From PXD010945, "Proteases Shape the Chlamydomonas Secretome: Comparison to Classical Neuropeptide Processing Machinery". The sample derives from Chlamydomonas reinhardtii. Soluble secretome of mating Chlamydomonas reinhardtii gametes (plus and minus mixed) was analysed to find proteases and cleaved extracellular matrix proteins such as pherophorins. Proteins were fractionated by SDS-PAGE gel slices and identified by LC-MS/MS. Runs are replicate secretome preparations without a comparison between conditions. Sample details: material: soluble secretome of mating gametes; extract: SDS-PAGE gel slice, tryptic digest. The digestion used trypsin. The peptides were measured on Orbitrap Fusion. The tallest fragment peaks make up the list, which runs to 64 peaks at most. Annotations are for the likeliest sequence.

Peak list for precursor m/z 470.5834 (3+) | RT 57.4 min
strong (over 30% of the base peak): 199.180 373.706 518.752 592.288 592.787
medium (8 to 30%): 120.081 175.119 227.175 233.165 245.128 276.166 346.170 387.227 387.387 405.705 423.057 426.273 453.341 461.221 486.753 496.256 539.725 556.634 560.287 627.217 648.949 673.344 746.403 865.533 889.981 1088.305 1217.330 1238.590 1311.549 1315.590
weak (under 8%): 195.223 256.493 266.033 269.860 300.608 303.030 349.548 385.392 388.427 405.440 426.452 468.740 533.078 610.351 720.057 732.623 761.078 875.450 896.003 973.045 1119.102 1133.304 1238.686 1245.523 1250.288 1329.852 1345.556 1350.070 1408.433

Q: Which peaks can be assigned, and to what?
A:
imm F: 120.081
y1: 175.119
a2: 199.180
b2: 227.175
y2: 276.166
y8^3: 346.170
y6-64^2: 373.706
y6^2: 405.705
y7-18^2: 461.221
y8-64^2: 486.753
y8^2: 518.752
y9-64^2: 560.287
y9^2: 592.288
y9^2 iso1: 592.787
y5: 673.344
y6-64: 746.403
y7-64: 875.450

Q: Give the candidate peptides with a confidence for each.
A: {"LLFPEHM[+15.9949]HLTR": "confident, 99%"}